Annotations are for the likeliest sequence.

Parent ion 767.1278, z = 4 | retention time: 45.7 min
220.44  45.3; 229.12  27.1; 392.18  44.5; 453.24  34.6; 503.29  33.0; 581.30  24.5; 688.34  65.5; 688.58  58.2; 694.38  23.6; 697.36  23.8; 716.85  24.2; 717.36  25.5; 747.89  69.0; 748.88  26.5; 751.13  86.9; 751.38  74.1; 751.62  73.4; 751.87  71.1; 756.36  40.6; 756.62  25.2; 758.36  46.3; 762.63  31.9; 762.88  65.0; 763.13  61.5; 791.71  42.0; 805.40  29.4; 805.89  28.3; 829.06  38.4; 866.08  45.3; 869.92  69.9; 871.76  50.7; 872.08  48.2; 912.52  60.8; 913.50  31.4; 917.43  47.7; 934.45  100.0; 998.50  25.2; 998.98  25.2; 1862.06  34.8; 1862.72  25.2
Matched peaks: y4 = 503.29; y12^2 = 697.36; y13^2 +T = 747.89; y14^2 +D = 805.40; y15^2 +E = 869.92; y16^2 +E = 934.45; y17^2 +K = 998.50; y21^3 = 829.06; y22^3 +Q = 871.76; y23^3 +H = 917.43; b4 = 453.24; b5 +Q = 581.30; b6 +L = 694.38; p-CH4SO^4 = 751.13; p-H2O^4 = 762.63; p-NH3^4 = 762.88; p-CH4SO^4 13C = 751.38; p-NH3^4 13C = 763.13
Candidate: TTIHQLTM(+15.99)QKEEDTSGYRAQIDNLTR, 90%
Precursor error: -2.0 ppm; Matched intensity: 49%; Backbone bonds with an ion: 11 of 25; Protein: Desmoplakin (DSP, P15924); Organism: Homo sapiens; Measured neutral mass: 3064.482 Da

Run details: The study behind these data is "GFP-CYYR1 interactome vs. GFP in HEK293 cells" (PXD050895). The biological source of the sample is Homo sapiens. Sample details: strain: HEK293; material: cell lysate; extract: GFP-Trap affinity pull-down. The proteins had been digested by trypsin. MS2 spectra: HCD, acquired on Q Exactive HF-X.